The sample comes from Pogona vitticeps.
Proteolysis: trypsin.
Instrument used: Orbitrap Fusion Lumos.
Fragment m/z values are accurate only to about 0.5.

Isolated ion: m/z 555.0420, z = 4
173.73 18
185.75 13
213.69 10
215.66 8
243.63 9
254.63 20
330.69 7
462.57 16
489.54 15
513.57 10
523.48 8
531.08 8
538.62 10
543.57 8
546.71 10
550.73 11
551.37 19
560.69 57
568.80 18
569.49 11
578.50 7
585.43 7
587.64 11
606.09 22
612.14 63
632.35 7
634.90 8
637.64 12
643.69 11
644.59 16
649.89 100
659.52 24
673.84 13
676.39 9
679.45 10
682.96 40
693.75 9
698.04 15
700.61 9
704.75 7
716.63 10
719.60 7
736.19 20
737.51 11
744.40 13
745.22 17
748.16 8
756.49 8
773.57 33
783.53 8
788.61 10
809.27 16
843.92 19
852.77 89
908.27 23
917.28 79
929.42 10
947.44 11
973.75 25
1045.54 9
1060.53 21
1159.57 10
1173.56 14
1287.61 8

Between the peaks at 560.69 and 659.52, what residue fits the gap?
A gap of 98.83 fits valine (V), residue mass 99.07.

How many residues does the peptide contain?
Number of residues: 21.

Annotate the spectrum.
* 489.54 = y4
* 560.69 = y5
* 659.52 = y6
* 330.69 = y6++
* 773.57 = y7
* 744.40 = y14++
* 809.27 = y15++
* 852.77 = y16++
* 917.28 = y17++
* 612.14 = y17+++
* 973.75 = y18++
* 543.57 = y5-NH3
* 756.49 = y7-NH3
* 908.27 = y17-H2O++
* 587.64 = y11++ or b11++
* 1173.56 = b11 or y11
* 550.73 = precursor-H2O++++

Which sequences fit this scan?
ATVLESEGTRESAINVAEGRK
Reliability: 0.99

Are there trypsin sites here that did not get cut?
2, after R10 and R20.